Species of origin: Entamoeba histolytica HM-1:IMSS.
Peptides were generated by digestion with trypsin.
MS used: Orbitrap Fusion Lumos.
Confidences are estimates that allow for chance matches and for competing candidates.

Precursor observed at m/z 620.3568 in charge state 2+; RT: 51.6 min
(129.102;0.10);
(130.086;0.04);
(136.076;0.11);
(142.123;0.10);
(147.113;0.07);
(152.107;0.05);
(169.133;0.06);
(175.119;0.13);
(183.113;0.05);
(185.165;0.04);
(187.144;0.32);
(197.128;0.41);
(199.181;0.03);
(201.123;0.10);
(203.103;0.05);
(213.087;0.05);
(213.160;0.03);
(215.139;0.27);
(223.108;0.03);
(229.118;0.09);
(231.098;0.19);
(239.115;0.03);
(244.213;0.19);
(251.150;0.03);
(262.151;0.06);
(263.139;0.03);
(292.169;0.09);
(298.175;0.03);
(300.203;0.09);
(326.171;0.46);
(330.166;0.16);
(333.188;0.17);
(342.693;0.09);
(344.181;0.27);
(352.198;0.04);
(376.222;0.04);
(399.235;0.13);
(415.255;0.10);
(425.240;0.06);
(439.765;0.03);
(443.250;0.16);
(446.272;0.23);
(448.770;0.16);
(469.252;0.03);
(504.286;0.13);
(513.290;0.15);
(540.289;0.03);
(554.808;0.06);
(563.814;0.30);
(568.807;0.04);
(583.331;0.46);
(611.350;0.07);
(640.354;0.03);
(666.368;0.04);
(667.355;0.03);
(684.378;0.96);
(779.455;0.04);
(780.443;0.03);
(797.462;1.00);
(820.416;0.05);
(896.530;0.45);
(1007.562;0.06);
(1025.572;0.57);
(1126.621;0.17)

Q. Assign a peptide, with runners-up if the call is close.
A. LTEVLTHLASR
Estimated confidence: high

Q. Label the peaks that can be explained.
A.
175.119	y1
185.165	internal VL-CO
187.144	a2
197.128	b2-H2O
201.123	internal EV-CO
203.103	internal TE-CO
213.087	internal TE-H2O
213.160	internal VL
215.139	b2
229.118	internal EV
231.098	internal TE
239.115	internal TH
251.150	internal HL
262.151	y2
292.169	y5^2+
326.171	b3-H2O
330.166	internal TEV
333.188	y3
342.693	y6^2+
344.181	b3
352.198	internal LTH
399.235	y7^2+
415.255	a4
425.240	b4-H2O
439.765	y8-H2O^2+
443.250	b4
446.272	y4
448.770	y8^2+
504.286	y9-H2O^2+
513.290	y9^2+
554.808	y10-H2O^2+
563.814	y10^2+
583.331	y5
611.350	precursor-H2O^2+
666.368	y6-H2O
667.355	y6-NH3
684.378	y6
779.455	y7-H2O
780.443	y7-NH3
797.462	y7
896.530	y8
1007.562	y9-H2O
1025.572	y9
1126.621	y10

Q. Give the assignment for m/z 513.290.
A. m/z 513.290, ion y9^2+, the last 9 residues (EVLTHLASR), charge 2+.

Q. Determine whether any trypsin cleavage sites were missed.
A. None were missed.